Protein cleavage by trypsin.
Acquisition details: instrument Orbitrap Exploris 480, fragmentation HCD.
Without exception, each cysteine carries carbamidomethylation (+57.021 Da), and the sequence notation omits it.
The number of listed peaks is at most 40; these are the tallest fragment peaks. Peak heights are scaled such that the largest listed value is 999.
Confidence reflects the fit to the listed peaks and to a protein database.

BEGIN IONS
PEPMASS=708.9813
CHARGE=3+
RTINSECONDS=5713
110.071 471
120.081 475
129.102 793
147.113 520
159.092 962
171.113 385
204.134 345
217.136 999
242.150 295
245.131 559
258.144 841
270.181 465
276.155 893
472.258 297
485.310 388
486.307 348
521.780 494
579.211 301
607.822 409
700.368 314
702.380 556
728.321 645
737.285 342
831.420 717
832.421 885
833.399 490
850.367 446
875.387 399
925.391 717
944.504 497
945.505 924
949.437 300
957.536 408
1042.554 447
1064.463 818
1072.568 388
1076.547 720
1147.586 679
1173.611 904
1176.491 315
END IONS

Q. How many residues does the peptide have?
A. A total of 18 residues.

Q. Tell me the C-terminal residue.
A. Lysine [K].

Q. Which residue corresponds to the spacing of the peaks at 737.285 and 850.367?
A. The difference is 113.082, which corresponds to leucine or isoleucine (L/I), residue mass 113.084.

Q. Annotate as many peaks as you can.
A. 147.113 -> y1+ +K; 276.155 -> y2+ +E; 728.321 -> y6+; 875.387 -> y7+ +F; 1176.491 -> y9+ +DW; 579.211 -> b5+; 737.285 -> b7+ +GT; 850.367 -> b8+ +L; 949.437 -> b9+ +V; 1064.463 -> b10+ +D; 925.391 -> b16++; 129.102 -> y1-H2O+; 258.144 -> y2-H2O+; 110.071 -> imm(H); 120.081 -> imm(F); 159.092 -> imm(W)

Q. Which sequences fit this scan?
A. (pyro)-QSNHEGTLVDWFHEADEK (0.99)
Another precursor seems to contribute: IGVAMIEGLEAQGK (2+, m/z 708.38): 171.113 -> b2+; 204.134 -> y2+; 270.181 -> b3+; 472.258 -> b5+; 702.380 -> y7+; 831.420 -> y8+; 944.504 -> y9+